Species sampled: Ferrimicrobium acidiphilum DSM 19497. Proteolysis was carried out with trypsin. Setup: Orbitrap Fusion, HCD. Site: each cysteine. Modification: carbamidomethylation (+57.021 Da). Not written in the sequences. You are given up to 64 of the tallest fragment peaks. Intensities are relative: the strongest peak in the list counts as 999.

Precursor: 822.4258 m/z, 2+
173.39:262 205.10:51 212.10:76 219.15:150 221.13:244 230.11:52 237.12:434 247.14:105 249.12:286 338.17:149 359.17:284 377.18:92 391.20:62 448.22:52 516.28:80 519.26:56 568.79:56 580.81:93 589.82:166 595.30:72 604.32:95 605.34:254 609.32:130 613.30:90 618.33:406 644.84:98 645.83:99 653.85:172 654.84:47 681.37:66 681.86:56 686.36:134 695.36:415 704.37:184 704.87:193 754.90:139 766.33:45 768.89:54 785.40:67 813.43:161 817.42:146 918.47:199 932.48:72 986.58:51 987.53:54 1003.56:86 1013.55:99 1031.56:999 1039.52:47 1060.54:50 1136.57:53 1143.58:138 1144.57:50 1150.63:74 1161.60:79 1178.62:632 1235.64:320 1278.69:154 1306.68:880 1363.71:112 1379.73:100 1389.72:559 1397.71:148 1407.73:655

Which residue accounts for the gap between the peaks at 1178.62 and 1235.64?
Difference 57.02, in line with glycine (G) (residue mass 57.02).

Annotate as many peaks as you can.
ion	m/z
y2	237.12
y3	338.17
y6	613.30
y13	1397.71
b2	247.14
b5	605.34
b7	817.42
b8	918.47
b9	1031.56
b9^2	516.28
b10	1178.62
b10^2	589.82
b11	1235.64
b11^2	618.33
b12	1306.68
b12^2	653.85
b13	1407.73
b13^2	704.37
y4-H2O	391.20
y5-H2O	448.22
b9-H2O	1013.55
b10-NH3	1161.60
b10-H2O^2	580.81
b11-H2O^2	609.32
b12-H2O^2	644.84
b13-H2O	1389.72
b13-H2O^2	695.36
b14-H2O^2	768.89
a2	219.15
a9	1003.56
a10	1150.63
a12	1278.69
a13	1379.73
precursor-H2O^2	813.43
FG internal	205.10
GAT-H2O internal	212.10
FT-CO internal	221.13
GAT internal	230.11
FT internal	249.12
FGAT internal	377.18
b13^2 iso1	704.87

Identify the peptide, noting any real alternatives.
VFTTRPDTIFGATFA
Confidence: very high

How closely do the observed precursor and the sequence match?
The error is +0.9 ppm relative to the theoretical m/z of 822.4250.

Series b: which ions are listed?
b2, b5, b7, b8, b9, b10, b11, b12 and b13.